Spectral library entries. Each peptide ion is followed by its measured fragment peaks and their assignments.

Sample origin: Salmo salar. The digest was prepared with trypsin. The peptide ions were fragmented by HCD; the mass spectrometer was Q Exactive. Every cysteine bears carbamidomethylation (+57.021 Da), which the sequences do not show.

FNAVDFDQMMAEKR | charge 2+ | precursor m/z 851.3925
120.081 273 F immonium
129.102 245
135.047 74
136.075 125
140.299 67
148.162 70
150.737 82
162.406 84
175.118 183 y(1)
178.053 245
210.025 233
262.119 999 b(2)
303.214 154 y(2)
333.155 766 b(3)
353.862 128
387.202 179
525.106 169
547.242 156
634.336 138 y(5)
808.303 162
893.440 521 y(7)
935.487 162
1155.524 182 y(9)
1270.556 750 y(10)
1369.626 180 y(11)
1396.688 169
1413.817 154
Confidence in the match: 99%